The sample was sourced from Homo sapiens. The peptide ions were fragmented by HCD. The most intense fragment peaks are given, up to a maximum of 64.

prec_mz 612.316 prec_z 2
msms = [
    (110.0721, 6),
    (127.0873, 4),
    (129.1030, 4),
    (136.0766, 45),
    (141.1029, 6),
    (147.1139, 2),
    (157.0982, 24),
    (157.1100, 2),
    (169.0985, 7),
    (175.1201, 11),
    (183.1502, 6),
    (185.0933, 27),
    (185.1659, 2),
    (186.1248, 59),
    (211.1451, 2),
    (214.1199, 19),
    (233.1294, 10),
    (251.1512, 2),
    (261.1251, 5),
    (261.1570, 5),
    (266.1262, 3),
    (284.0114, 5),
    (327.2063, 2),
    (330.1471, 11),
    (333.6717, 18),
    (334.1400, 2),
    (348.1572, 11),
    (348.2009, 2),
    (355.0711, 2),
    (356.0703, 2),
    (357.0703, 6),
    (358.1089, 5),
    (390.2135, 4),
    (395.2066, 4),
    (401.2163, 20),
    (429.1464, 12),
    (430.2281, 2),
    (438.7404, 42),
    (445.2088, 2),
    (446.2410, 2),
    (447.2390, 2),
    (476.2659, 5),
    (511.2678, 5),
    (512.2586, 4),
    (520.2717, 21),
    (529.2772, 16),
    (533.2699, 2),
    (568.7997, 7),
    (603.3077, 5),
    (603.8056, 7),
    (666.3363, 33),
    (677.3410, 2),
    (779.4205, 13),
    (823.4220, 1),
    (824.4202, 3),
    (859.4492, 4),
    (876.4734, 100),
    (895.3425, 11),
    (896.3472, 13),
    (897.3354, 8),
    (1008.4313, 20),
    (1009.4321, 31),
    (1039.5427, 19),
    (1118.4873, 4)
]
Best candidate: SPYPLHQPER
Match probability: 0.99
Close rivals: -
Modifications: none; Monoisotopic mass: 1222.6095 Da; Share of listed intensity explained: 66%; Protein match: F-box only protein 42 (FBXO42, Q6P3S6); Organism: Homo sapiens
Ion assignments: 876.4734 [y7]; 136.0766 [Imm-Y]; 438.7404 [y7^2]; 666.3363 [y5]; 185.0933 [b2]; 157.0982 [a2]; 520.2717 [y8^2]; 401.2163 [y3]; 1039.5427 [y8]; 333.6717 [y5^2]; 529.2772 [y4]; 779.4205 [y6]; 348.1572 [b3]; 175.1201 [y1]; 330.1471 [b3-H2O]; 233.1294 [internal-PY-CO]; 568.7997 [y9^2]; 603.8056 [precursor-NH3^2]; 110.0721 [Imm-H]; 183.1502 [internal-PL-CO]; 261.1251 [internal-PY]; 603.3077 [precursor-H2O^2]; 511.2678 [y4-H2O]; 476.2659 [internal-PLHQ]; 859.4492 [y7-NH3]; 390.2135 [y6^2]; 266.1262 [internal-HQ]; 430.2281 [y7-NH3^2]; 211.1451 [internal-PL]; 445.2088 [b4]; 251.1512 [internal-LH]; 677.3410 [b6-H2O]; 157.1100 [y1-H2O]; 823.4220 [b7]